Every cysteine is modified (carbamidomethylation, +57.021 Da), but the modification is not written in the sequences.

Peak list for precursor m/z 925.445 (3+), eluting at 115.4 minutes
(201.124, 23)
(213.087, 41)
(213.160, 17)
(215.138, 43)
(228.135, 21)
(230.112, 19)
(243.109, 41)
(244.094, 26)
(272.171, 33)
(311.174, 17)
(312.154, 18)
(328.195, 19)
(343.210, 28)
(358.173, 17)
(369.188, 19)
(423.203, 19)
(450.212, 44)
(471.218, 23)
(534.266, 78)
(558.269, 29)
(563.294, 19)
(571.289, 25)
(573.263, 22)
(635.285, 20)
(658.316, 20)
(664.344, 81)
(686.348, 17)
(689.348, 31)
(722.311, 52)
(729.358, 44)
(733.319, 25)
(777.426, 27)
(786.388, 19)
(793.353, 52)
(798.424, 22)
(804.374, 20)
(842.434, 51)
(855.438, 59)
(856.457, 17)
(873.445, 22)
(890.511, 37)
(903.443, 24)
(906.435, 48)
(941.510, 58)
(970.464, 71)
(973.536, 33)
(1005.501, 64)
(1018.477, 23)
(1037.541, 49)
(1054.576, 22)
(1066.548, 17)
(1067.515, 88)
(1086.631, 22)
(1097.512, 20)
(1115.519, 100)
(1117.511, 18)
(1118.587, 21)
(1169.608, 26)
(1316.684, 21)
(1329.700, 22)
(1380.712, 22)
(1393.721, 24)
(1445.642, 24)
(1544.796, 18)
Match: M[Oxidation]GGSILAQVTQQVGDSAPDVDNAEDLK
Est. probability: 90%
Other contenders: none close
PTMs: oxidation on M1
Share of listed intensity explained: 18%
Observed mass: 2773.313 Da
Stretches of unproven order: M1-V9, T10-V13, G14-A17, N22-K27
Peak labels:
558.27 → y10++
689.35 → y6
804.37 → y7
855.44 → b9-H2O
873.45 → b9
903.44 → y8
1018.48 → y9
1097.51 → y10-H2O
1115.52 → y10
1329.70 → b13
1445.64 → y14
Probable co-eluting peptide: EISQDQIM[Oxidation]LITLGSMR/2 at m/z 925.97, with y4 450.21, y6 664.34, y7 777.43, y8 890.51, y12 1393.72

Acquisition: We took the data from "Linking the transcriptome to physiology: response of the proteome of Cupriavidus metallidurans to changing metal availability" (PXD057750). Biological source: Cupriavidus metallidurans CH34. Sample conditions: medium: Tris-buffered mineral salt medium with sodium gluconate. Proteins were digested with trypsin. The spectra come from Orbitrap Exploris 480, and fragmentation was by HCD.